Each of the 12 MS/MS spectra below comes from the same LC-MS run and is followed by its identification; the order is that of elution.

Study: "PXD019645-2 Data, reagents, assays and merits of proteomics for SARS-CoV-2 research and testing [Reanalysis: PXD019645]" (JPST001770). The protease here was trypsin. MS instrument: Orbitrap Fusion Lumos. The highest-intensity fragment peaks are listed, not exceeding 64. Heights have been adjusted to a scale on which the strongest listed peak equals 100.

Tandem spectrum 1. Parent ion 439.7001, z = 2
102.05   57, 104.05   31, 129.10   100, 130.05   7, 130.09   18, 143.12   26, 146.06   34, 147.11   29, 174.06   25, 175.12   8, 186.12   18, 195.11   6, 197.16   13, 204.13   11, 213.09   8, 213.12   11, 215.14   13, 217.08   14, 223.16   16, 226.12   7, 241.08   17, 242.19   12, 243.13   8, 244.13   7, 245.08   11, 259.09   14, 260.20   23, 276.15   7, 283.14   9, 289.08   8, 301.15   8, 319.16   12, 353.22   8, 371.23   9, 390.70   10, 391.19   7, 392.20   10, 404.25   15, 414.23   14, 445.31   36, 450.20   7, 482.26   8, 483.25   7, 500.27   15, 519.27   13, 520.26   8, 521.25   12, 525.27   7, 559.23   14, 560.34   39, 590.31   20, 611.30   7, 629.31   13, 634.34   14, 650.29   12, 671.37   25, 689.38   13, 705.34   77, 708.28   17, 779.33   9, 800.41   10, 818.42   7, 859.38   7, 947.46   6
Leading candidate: [Acetyl]-MDADKEK
How sure: 99%
Annotation: 102.05 [E immonium], 104.05 [M immonium], 129.10 [y1-H2O], 130.09 [y1-NH3], 146.06 [a1], 147.11 [y1], 174.06 [b1], 276.15 [y2], 289.08 [b2], 404.25 [y3], 519.27 [y4], 590.31 [y5], 705.34 [y6]

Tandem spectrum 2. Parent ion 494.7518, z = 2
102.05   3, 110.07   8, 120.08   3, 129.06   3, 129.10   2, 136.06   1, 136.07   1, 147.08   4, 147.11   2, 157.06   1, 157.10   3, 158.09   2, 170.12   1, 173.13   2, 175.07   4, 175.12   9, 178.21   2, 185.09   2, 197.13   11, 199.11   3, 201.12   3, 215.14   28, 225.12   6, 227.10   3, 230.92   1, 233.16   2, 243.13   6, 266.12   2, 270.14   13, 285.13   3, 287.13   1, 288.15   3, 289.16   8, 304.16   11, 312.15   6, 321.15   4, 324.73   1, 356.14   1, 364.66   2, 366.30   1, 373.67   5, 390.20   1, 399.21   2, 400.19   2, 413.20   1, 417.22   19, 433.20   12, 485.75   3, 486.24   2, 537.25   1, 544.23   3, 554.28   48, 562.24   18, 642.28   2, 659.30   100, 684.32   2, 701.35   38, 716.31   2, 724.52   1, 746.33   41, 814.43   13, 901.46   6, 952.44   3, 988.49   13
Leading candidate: SSLFHQGGR
How sure: 99%
Annotation: 110.07 [H immonium], 120.08 [F immonium], 147.08 [a2], 157.06 [b2-H2O], 158.09 [y1-NH3], 175.07 [b2], 175.12 [y1], 270.14 [b3-H2O], 288.15 [b3], 289.16 [y3], 399.21 [y7-NH3^2], 400.19 [y4-NH3], 417.22 [y4], 485.75 [precursor-H2O^2], 486.24 [precursor-NH3^2], 537.25 [y5-NH3], 554.28 [y5], 684.32 [y6-NH3], 701.35 [y6], 814.43 [y7], 901.46 [y8]

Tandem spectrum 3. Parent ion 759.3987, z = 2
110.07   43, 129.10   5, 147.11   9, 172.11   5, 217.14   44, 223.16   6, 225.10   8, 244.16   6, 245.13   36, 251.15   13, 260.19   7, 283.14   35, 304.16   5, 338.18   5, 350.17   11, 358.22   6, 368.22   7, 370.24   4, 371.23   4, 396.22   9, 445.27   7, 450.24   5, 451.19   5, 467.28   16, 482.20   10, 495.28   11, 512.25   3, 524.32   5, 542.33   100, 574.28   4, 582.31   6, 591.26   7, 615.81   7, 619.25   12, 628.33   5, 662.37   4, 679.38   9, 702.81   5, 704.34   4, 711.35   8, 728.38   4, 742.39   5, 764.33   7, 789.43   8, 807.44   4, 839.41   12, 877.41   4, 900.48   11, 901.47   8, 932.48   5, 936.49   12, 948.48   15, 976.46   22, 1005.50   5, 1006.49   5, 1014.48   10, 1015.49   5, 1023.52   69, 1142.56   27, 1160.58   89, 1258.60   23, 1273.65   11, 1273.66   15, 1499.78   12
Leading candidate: MLLHSEQHPGQLK
How sure: 99%
Annotation: 110.07 [H immonium], 129.10 [y1-H2O], 147.11 [y1], 217.14 [a2], 223.16 [internal LH-CO], 225.10 [internal HS], 245.13 [b2], 251.15 [internal LH], 260.19 [y2], 283.14 [internal PGQ], 338.18 [internal LHS], 358.22 [b3], 370.24 [y3-H2O], 371.23 [y3-NH3], 396.22 [internal PGQL], 445.27 [y4], 467.28 [a4], 482.20 [internal HSEQ], 495.28 [b4], 542.33 [y5], 582.31 [b5], 628.33 [y11-H2O^2], 679.38 [y6], 711.35 [b6], 807.44 [y7], 839.41 [b7], 936.49 [y8], 976.46 [b8], 1005.50 [y9-H2O], 1006.49 [y9-NH3], 1023.52 [y9], 1142.56 [y10-H2O], 1160.58 [y10], 1258.60 [b11], 1273.66 [y11]

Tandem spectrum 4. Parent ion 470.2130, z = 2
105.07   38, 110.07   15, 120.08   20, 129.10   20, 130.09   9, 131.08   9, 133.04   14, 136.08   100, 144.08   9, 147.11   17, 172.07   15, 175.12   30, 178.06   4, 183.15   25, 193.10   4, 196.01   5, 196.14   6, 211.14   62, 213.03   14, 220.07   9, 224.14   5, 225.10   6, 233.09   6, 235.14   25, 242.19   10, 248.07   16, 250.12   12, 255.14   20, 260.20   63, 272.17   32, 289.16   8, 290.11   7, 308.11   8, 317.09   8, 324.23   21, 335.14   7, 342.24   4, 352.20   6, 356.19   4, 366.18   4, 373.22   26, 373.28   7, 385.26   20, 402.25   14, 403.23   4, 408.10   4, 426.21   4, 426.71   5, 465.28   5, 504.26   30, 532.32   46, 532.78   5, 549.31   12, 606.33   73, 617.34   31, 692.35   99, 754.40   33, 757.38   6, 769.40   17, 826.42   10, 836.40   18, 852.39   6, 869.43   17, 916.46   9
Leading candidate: SC[Carbamidomethyl]C[Carbamidomethyl]FLPR
How sure: 99%
Annotation: 120.08 [F immonium], 133.04 [C(cam) immonium], 175.12 [y1], 220.07 [a2], 248.07 [b2], 255.14 [y2-NH3], 272.17 [y2], 385.26 [y3], 408.10 [b3], 532.32 [y4], 692.35 [y5], 852.39 [y6]

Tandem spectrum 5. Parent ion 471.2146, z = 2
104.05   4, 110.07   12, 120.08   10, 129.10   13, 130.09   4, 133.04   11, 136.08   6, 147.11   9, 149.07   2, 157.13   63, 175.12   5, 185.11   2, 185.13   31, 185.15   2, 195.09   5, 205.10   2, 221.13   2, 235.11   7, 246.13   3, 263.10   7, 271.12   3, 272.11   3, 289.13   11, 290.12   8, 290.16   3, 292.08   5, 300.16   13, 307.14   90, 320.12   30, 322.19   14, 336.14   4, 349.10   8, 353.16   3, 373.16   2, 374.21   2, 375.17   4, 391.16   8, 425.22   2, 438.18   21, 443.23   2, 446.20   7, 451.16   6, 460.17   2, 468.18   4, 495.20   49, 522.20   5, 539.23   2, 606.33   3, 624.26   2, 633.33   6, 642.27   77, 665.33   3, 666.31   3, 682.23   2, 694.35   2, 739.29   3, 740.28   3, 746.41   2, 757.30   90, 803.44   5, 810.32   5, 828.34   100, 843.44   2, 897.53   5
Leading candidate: IADFGMC[Carbamidomethyl]K
How sure: 85%
Close rivals: LADFGMC[Carbamidomethyl]K (10%)
Mass alone cannot separate the I and L versions.
Annotation (first sequence): 104.05 [M immonium], 120.08 [F immonium], 129.10 [y1-H2O], 130.09 [y1-NH3], 133.04 [C(cam) immonium], 147.11 [y1], 157.13 [a2], 185.13 [b2], 205.10 [internal FG], 235.11 [internal DF-CO], 263.10 [internal DF], 289.13 [y2-H2O], 290.12 [y2-NH3], 292.08 [internal MC[Carbamidomethyl]], 300.16 [b3], 307.14 [y2], 320.12 [internal DFG], 336.14 [internal FGM], 349.10 [internal GMC[Carbamidomethyl]], 391.16 [internal ADFG], 438.18 [y3], 451.16 [internal DFGM], 495.20 [y4], 642.27 [y5], 739.29 [y6-H2O], 740.28 [y6-NH3], 757.30 [y6], 810.32 [y7-H2O], 828.34 [y7]

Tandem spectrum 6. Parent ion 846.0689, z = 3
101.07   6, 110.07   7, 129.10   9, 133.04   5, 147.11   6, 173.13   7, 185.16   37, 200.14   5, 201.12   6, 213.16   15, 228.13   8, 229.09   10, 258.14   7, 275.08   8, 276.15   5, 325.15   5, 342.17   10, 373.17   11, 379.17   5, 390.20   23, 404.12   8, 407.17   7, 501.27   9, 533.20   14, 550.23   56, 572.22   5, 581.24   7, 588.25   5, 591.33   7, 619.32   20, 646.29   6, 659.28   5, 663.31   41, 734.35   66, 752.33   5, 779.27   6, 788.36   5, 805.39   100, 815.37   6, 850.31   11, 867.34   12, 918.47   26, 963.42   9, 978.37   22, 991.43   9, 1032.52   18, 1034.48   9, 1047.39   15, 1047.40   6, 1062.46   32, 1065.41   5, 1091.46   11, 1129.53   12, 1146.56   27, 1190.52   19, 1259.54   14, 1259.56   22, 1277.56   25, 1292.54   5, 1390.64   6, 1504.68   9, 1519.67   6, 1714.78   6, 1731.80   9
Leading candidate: VLGPDHPDC[Carbamidomethyl]AQSLNNLAALC[Carbamidomethyl]NEK
How sure: 99%
Annotation: 101.07 [Q immonium], 110.07 [H immonium], 129.10 [y1-H2O], 133.04 [C(cam) immonium], 147.11 [y1], 173.13 [internal SL-CO], 185.16 [a2], 200.14 [internal LN-CO], 201.12 [internal SL], 213.16 [b2], 228.13 [internal LN], 229.09 [internal NN], 258.14 [y2-H2O], 275.08 [internal C[Carbamidomethyl]N], 276.15 [y2], 342.17 [internal LNN], 373.17 [y3-NH3], 390.20 [y3], 404.12 [internal C[Carbamidomethyl]NE], 407.17 [internal GPDH], 533.20 [y4-NH3], 550.23 [y4], 619.32 [b6], 646.29 [y5-NH3], 663.31 [y5], 734.35 [y6], 788.36 [y7-NH3], 805.39 [y7], 918.47 [y8], 991.43 [b9], 1032.52 [y9], 1034.48 [a10], 1062.46 [b10], 1129.53 [y10-NH3], 1146.56 [y10], 1190.52 [b11], 1259.54 [b12-H2O], 1277.56 [b12], 1390.64 [b13], 1504.68 [b14], 1714.78 [b16-NH3], 1731.80 [b16]

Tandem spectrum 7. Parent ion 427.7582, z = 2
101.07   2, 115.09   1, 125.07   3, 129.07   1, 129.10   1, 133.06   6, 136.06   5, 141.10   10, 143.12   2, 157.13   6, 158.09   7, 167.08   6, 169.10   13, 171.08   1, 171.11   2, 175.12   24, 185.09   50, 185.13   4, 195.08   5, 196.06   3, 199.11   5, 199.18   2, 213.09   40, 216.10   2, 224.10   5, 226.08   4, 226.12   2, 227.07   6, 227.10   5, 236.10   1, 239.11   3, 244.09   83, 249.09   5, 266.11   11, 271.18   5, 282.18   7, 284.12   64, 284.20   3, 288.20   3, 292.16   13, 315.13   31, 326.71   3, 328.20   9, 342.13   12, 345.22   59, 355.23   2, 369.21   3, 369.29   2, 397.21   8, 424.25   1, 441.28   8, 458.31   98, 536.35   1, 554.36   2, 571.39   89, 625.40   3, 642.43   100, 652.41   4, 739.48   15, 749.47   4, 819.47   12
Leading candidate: DPALLGLR
How sure: 99%
Annotation: 141.10 [internal PA-CO], 143.12 [internal LG-CO], 157.13 [internal AL-CO], 158.09 [y1-NH3], 169.10 [internal PA], 171.11 [internal LG], 175.12 [y1], 185.09 [a2], 185.13 [internal AL], 195.08 [b2-H2O], 213.09 [b2], 266.11 [b3-H2O], 271.18 [y2-NH3], 282.18 [internal PAL], 284.12 [b3], 284.20 [internal LLG], 288.20 [y2], 328.20 [y3-NH3], 345.22 [y3], 355.23 [internal ALLG], 369.21 [a4], 397.21 [b4], 441.28 [y4-NH3], 458.31 [y4], 554.36 [y5-NH3], 571.39 [y5], 625.40 [y6-NH3], 642.43 [y6], 739.48 [y7]

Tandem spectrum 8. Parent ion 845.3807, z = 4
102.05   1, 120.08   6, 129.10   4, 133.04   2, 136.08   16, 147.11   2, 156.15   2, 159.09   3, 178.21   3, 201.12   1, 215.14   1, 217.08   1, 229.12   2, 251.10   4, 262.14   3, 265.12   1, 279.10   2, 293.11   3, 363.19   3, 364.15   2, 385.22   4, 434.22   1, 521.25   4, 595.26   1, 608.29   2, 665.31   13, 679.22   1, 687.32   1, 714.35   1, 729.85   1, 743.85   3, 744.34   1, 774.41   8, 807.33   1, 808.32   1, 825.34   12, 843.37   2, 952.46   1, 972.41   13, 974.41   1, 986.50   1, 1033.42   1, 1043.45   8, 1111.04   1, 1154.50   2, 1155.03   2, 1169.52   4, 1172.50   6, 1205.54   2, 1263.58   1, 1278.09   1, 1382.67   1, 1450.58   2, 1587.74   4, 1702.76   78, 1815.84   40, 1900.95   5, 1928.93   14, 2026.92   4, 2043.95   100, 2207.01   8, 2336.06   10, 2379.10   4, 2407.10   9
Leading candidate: RLDC[Carbamidomethyl]AAC[Carbamidomethyl]GERPTVTDLLDYEAFC[Carbamidomethyl]GSSATDK
How sure: 99%
Annotation: 102.05 [E immonium], 120.08 [F immonium], 129.10 [y1-H2O], 133.04 [C(cam) immonium], 136.08 [Y immonium], 147.11 [y1], 201.12 [internal TV], 217.08 [internal TD], 229.12 [internal LD], 251.10 [internal DY-CO], 262.14 [y2], 265.12 [internal YE-CO], 279.10 [internal DY], 293.11 [internal YE], 363.19 [y3], 364.15 [internal YEA], 385.22 [b3], 434.22 [y4], 521.25 [y5], 595.26 [b10^2], 608.29 [y6], 665.31 [y7], 687.32 [b6], 743.85 [b13^2], 807.33 [y8-H2O], 808.32 [y8-NH3], 825.34 [y8], 843.37 [b15-NH3^2], 972.41 [y9], 1033.42 [b9], 1043.45 [y10], 1172.50 [y11], 1450.58 [y13], 1587.74 [b14], 1702.76 [b15], 1815.84 [b16], 1928.93 [b17], 2026.92 [b18-NH3], 2043.95 [b18], 2207.01 [b19], 2336.06 [b20], 2379.10 [a21], 2407.10 [b21]

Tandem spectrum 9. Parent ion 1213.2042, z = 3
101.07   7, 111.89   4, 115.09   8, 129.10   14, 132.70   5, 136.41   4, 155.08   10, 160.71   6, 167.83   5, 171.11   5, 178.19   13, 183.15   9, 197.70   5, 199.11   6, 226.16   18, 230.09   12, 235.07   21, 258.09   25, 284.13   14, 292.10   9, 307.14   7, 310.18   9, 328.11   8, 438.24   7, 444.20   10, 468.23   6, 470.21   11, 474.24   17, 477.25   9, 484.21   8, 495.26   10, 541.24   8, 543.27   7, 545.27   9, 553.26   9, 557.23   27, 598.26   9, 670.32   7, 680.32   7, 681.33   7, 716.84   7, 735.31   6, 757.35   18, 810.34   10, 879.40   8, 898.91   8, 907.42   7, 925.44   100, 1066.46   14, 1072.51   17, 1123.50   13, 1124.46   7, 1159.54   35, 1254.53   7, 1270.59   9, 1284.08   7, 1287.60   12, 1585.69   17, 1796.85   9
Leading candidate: M[Oxidation]SGPLGPEEASPKPDDPC[Carbamidomethyl]PEGWQSFPASLSC[Carbamidomethyl]YK
How sure: 90%
Annotation: 101.07 [Q immonium], 129.10 [y1-H2O], 155.08 [internal GP], 171.11 [internal LG], 226.16 [internal PK], 230.09 [internal PC[Carbamidomethyl]-CO], 235.07 [b2], 258.09 [internal PC[Carbamidomethyl]], 284.13 [internal GPE], 292.10 [b3], 310.18 [y2], 328.11 [internal PDD], 470.21 [y3], 484.21 [b5-H2O], 495.26 [b6-CH4SO], 541.24 [b6-H2O], 553.26 [internal PKPDD], 557.23 [y4], 598.26 [internal PEGWQ], 670.32 [y5], 757.35 [y6], 907.42 [y8-H2O], 925.44 [y8], 1072.51 [y9], 1159.54 [y10], 1270.59 [y11-NH3], 1287.60 [y11]

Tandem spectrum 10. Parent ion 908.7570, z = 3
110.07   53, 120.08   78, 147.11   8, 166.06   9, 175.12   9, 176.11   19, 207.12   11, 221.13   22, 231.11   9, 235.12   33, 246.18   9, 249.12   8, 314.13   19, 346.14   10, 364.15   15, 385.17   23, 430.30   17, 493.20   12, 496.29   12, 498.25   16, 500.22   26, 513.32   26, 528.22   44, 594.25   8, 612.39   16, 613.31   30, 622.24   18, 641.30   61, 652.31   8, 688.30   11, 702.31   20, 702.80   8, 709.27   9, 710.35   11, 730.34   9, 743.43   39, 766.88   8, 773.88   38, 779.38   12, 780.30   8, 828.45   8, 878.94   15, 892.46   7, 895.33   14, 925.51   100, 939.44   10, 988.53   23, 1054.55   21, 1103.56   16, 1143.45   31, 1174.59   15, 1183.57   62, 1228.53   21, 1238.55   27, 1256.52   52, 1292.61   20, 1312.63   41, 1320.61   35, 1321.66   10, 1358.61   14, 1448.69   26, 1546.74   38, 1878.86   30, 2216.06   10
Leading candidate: FTDAGFDHHDLFFADGSTPTDAIVK
How sure: 99%
Annotation: 110.07 [H immonium], 120.08 [F immonium], 147.11 [y1], 221.13 [a2], 231.11 [b2-H2O], 246.18 [y2], 249.12 [b2], 314.13 [internal PTD], 346.14 [b3-H2O], 364.15 [b3], 385.17 [internal PTDA], 430.30 [y4], 498.25 [internal PTDAI], 702.31 [b12^2], 743.43 [y7], 988.53 [y10], 1103.56 [y11], 1143.45 [b10], 1174.59 [y12], 1228.53 [a11], 1256.52 [b11], 1321.66 [y13]

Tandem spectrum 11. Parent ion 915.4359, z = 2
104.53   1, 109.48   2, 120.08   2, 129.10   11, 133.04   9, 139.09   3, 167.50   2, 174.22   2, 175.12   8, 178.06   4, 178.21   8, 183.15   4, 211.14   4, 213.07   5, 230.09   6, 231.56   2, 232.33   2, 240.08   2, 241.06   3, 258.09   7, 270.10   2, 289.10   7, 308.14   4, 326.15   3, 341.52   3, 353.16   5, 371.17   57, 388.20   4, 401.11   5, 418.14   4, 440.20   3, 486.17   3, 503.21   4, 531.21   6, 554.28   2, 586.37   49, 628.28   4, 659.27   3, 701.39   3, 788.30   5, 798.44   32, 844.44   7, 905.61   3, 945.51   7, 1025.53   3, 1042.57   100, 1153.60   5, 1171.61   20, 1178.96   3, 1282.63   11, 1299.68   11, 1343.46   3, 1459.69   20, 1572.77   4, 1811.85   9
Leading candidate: C[Carbamidomethyl]PLC[Carbamidomethyl]QEPFPDGLQLR
How sure: 99%
Annotation: 120.08 [F immonium], 133.04 [a1], 175.12 [y1], 183.15 [internal PL-CO], 211.14 [internal PL], 230.09 [a2], 240.08 [b2-H2O], 258.09 [b2], 289.10 [internal C[Carbamidomethyl]Q], 353.16 [b3-H2O], 371.17 [b3], 418.14 [internal C[Carbamidomethyl]QE], 503.21 [a4], 531.21 [b4], 586.37 [y5], 628.28 [internal PLC[Carbamidomethyl]QE], 659.27 [b5], 701.39 [y6], 788.30 [b6], 798.44 [y7], 945.51 [y8], 1025.53 [y9-NH3], 1042.57 [y9], 1153.60 [y10-H2O], 1171.61 [y10], 1282.63 [y11-NH3], 1299.68 [y11], 1459.69 [y12], 1572.77 [y13]

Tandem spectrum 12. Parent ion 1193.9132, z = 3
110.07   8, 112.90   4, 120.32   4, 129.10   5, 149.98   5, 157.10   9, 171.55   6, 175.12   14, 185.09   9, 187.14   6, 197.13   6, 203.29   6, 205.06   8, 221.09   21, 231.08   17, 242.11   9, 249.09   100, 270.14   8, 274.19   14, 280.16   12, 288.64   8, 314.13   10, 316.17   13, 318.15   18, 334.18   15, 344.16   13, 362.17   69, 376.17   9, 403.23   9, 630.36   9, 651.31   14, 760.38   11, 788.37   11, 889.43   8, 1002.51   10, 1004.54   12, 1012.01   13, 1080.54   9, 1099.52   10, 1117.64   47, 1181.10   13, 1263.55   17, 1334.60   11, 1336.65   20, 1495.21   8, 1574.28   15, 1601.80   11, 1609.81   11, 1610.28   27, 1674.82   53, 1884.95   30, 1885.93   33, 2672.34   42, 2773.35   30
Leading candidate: M[Oxidation]TIAGTTDTPTDVTHHPIPSEEDINFILNEVR
How sure: 90%
Annotation: 110.07 [H immonium], 175.12 [y1], 185.09 [b2-CH4SO], 221.09 [a2], 231.08 [b2-H2O], 249.09 [b2], 274.19 [y2], 314.13 [internal DTP], 334.18 [a3], 344.16 [b3-H2O], 362.17 [b3], 376.17 [internal THH], 403.23 [y3], 630.36 [y5], 651.31 [internal PTDVTH], 1002.51 [y17-H2O^2], 1004.54 [y8], 1117.64 [y9], 1336.65 [y23^2], 1495.21 [y26^2], 1574.28 [y28^2], 1609.81 [y29^2], 1674.82 [y14], 1884.95 [y16], 2672.34 [y23], 2773.35 [y24]